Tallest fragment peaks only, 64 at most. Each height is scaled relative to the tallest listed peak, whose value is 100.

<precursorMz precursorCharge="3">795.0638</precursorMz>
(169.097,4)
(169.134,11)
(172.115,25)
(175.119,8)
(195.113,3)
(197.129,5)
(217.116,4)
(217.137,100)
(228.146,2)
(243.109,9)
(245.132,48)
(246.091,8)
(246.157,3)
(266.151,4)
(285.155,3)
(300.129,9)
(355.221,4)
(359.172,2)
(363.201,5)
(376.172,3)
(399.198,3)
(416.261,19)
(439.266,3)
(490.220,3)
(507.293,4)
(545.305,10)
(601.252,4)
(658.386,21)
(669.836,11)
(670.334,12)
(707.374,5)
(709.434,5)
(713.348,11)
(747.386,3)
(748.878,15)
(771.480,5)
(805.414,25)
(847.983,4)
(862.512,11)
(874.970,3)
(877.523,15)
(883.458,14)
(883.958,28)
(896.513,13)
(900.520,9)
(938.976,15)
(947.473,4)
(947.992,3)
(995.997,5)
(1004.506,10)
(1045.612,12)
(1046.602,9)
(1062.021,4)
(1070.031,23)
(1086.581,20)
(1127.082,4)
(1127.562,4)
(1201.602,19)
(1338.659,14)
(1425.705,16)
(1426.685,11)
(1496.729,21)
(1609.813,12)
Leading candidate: MLMNQGVIASHDGEEILEGLAR, 0.99
PTMs: none | Molecular formula: C100H167N29O34S2 | Calculated monoisotopic mass: 2382.1672 Da | Error: +1.0 ppm | Matched intensity: 75% | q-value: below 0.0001 | Protein match: Argininosuccinate lyase (argH, Q9A683) | Residues: 41-62 | Measured neutral mass: 2382.170 Da | Order not fixed by the main ion series: M1-L2, G6-V7, G13-E14, G19-L20
Identified fragments:
(169.097,4) <unknown>
(169.134,11) <unknown>
(172.115,25) <unknown>
(175.119,8) <y1>
(195.113,3) <unknown>
(197.129,5) <unknown>
(217.116,4) <unknown>
(217.137,100) <a2>
(228.146,2) <y2-H2O>
(243.109,9) <internal-NQ>
(245.132,48) <b2>
(246.091,8) <internal-MN>
(246.157,3) <y2>
(266.151,4) <unknown>
(285.155,3) <internal-QGV>
(300.129,9) <internal-NQG>
(355.221,4) <unknown>
(359.172,2) <unknown>
(363.201,5) <unknown>
(376.172,3) <b3>
(399.198,3) <internal-NQGV>
(416.261,19) <y4>
(439.266,3) <unknown>
(490.220,3) <b4>
(507.293,4) <unknown>
(545.305,10) <y5>
(601.252,4) <b5-NH3>
(658.386,21) <y6>
(669.836,11) <y12^2+>
(670.334,12) <y12^2+ M+1>
(707.374,5) <unknown>
(709.434,5) <unknown>
(713.348,11) <y13^2+>
(747.386,3) <unknown>
(748.878,15) <y14^2+>
(771.480,5) <y7>
(805.414,25) <y15^2+>
(847.983,4) <unknown>
(862.512,11) <unknown>
(874.970,3) <unknown>
(877.523,15) <unknown>
(883.458,14) <y17^2+>
(883.958,28) <y17^2+ M+1>
(896.513,13) <unknown>
(900.520,9) <y8>
(938.976,15) <y18-NH3^2+>
(947.473,4) <y18^2+>
(947.992,3) <unknown>
(995.997,5) <y19-NH3^2+>
(1004.506,10) <y19^2+>
(1045.612,12) <unknown>
(1046.602,9) <unknown>
(1062.021,4) <unknown>
(1070.031,23) <y20^2+>
(1086.581,20) <y10>
(1127.082,4) <unknown>
(1127.562,4) <unknown>
(1201.602,19) <y11>
(1338.659,14) <y12>
(1425.705,16) <y13>
(1426.685,11) <unknown>
(1496.729,21) <y14>
(1609.813,12) <y15>

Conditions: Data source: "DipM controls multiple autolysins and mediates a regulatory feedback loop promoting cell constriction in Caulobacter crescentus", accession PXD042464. The sample comes from Caulobacter vibrioides. Formaldehyde-crosslinked cells grown in M2G with xylose were lysed (French press, Triton X-100), anti-FLAG magnetic bead pull-down, on-bead trypsin digestion, C18 cleanup, LC-MS/MS on Q Exactive Plus. The proteins underwent trypsin digestion. Mass spectrometer Q Exactive Plus, fragmentation HCD.